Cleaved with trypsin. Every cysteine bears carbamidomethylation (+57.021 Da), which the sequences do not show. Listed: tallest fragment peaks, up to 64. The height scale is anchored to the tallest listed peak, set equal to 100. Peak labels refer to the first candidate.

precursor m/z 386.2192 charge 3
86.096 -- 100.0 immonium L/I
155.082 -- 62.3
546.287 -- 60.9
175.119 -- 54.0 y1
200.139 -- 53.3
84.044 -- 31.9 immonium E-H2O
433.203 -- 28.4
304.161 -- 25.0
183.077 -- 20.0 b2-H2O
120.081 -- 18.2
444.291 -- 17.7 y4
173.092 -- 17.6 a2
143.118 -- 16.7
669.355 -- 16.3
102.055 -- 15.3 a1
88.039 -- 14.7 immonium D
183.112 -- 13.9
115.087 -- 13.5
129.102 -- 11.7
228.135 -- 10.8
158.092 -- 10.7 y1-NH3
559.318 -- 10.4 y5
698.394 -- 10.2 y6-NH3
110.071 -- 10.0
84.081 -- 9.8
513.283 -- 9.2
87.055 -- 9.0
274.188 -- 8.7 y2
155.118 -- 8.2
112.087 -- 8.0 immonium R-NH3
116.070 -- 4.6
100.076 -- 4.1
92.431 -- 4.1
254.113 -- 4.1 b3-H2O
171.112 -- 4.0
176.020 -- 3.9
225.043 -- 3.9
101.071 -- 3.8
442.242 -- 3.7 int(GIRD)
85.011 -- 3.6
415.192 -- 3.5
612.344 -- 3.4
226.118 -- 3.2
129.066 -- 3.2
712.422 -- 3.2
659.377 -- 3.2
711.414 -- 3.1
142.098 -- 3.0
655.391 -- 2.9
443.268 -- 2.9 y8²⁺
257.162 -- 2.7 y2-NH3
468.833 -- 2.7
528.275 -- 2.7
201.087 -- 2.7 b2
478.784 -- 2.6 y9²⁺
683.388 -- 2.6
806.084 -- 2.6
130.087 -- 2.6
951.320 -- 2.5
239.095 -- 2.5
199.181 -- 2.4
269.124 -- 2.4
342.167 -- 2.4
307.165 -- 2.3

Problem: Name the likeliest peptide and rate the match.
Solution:
#1 EAAGIRDGLVR | secure

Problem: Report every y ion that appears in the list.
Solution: y1, y2, y4, y5, y8 and y9.

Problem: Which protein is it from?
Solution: Cystathionine gamma-synthase (metB, Q1M0P5, Helicobacter pylori), residues 347 to 357 (shared; other genes: 28).

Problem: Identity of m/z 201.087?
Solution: m/z 201.087 is due to b2, that is, the first 2 residues (EA), charge 1+.

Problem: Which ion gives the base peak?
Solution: m/z 86.096 represents immonium L/I, namely the immonium ion of leucine or isoleucine.